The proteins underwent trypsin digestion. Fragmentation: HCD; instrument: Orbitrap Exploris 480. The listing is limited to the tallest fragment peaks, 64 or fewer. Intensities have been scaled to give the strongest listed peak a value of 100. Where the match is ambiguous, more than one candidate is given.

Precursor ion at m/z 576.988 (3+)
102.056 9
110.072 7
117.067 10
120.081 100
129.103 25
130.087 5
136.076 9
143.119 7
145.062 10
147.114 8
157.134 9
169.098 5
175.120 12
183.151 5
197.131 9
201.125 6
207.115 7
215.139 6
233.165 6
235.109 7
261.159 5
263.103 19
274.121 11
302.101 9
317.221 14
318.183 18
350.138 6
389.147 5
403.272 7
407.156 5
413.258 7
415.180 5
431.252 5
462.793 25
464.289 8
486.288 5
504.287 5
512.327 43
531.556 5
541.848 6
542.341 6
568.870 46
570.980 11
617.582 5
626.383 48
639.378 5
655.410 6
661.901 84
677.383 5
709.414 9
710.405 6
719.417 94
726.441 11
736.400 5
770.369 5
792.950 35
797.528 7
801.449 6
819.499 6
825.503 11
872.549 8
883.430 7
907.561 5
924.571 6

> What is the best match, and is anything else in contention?
1. GSFDADLVVVAAGVRPR 0.99

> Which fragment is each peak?
ion	m/z
immonium F	120.081
y14++	719.417
y13++	661.901
y12++	626.383
y11++	568.870
y10++	512.327
y15++	792.950
y9++	462.793
int(FD)	263.103
y1	175.120
b3-H2O	274.121
y7	726.441
prec-H2O+++	570.980
y8	825.503
b2	145.062
a2	117.067
int(DAD)	302.101
y7-NH3	709.414
y8++	413.258
int(SF)	235.109
int(SF-CO)	207.115
y9	924.571
int(SFD)	350.138
y14-H2O++	710.405
y6	655.410
b4-H2O	389.147
b4	407.156